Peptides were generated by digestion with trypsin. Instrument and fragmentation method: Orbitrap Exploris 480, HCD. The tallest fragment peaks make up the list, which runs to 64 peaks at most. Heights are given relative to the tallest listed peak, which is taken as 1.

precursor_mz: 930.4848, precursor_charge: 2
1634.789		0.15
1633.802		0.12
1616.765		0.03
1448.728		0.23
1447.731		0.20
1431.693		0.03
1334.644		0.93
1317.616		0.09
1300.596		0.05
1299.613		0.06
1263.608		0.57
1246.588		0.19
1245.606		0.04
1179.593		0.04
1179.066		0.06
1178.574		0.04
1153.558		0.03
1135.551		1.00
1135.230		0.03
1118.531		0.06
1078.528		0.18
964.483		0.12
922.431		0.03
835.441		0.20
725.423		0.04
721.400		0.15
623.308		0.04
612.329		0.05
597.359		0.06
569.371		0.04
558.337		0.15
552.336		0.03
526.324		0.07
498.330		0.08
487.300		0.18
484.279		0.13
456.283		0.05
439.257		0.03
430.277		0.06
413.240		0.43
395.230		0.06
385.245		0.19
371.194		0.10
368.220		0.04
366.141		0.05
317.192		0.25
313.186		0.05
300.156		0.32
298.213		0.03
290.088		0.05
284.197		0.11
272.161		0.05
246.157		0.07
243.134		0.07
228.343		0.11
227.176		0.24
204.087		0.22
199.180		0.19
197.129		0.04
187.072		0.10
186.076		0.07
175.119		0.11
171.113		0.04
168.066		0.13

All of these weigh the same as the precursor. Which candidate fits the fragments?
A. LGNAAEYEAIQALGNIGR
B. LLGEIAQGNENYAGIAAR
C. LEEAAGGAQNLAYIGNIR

B = LLGEIAQGNENYAGIAAR.

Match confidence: near certain
Annotated peaks: 171.113 [int LG], 175.119 [y1], 187.072 [int GE], 199.180 [a2], 227.176 [b2], 243.134 [int EI], 246.157 [y2], 284.197 [b3], 300.156 [int LGE], 313.186 [int IAQ], 317.192 [y3], 371.194 [int GEIA], 385.245 [a4], 395.230 [b4-H2O], 413.240 [b4], 430.277 [y4], 487.300 [y5], 498.330 [a5], 526.324 [b5], 558.337 [y6], 597.359 [b6], 623.308 [y12-H2O++], 721.400 [y7], 725.423 [b7], 835.441 [y8], 964.483 [y9], 1078.528 [y10], 1118.531 [y11-NH3], 1135.551 [y11], 1245.606 [y12-H2O], 1246.588 [y12-NH3], 1263.608 [y12], 1317.616 [y13-NH3], 1334.644 [y13], 1447.731 [y14], 1448.728 [y14 isotope], 1616.765 [y16-NH3], 1633.802 [y16]